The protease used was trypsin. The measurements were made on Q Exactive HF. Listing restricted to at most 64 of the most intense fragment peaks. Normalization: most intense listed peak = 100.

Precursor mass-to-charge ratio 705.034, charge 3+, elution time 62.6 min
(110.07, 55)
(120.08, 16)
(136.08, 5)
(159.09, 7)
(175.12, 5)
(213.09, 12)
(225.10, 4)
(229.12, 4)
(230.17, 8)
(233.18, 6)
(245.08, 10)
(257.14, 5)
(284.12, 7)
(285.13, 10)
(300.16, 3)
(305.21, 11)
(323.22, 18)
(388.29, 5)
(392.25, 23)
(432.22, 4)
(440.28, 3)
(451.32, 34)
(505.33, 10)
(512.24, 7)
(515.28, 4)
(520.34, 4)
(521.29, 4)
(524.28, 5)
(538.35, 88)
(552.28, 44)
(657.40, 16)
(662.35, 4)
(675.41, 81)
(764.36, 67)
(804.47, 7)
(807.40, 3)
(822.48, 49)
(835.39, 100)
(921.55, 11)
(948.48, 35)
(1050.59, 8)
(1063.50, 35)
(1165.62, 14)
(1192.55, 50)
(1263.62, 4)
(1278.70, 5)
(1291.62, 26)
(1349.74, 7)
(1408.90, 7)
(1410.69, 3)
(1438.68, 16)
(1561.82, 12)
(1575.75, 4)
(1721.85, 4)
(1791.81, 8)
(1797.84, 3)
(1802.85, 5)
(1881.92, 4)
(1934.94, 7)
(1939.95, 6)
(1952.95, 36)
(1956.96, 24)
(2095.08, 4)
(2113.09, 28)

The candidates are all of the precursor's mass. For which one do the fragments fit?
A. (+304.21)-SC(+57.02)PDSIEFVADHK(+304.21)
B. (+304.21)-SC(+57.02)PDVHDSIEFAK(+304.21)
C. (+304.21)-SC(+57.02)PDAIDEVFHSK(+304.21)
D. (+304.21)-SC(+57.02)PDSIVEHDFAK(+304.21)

(C)

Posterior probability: 0.99
Annotated peaks: b5+ 835.39; y2+ 538.35; y3+ 675.41; b4+ 764.36; imm(H) 110.07; b8+ 1192.55; y4+ 822.48; b2+ 552.28; b7+ 1063.50; b6+ 948.48; y1+ 451.32; precursor+ 2113.09; b9+ 1291.62; b1+ 392.25; b10+ 1438.68; y3-H2O+ 657.40; imm(F) 120.08; y7+ 1165.62; y11+ 1561.82; internal PD 213.09; intact tag 305.21; y5+ 921.55; internal FH 285.13; internal DE 245.08; y6+ 1050.59; internal PDAID 512.24; y4-H2O+ 804.47; internal PDA 284.12; y9+ 1349.74; internal FH-CO 257.14; a2+ 524.28; y8+ 1278.70; internal ID 229.12; a9+ 1263.62; y2-H2O+ 520.34; b11+ 1575.75; internal HS 225.10; y12+ 1721.85; a5+ 807.40; internal DAI 300.16; a10+ 1410.69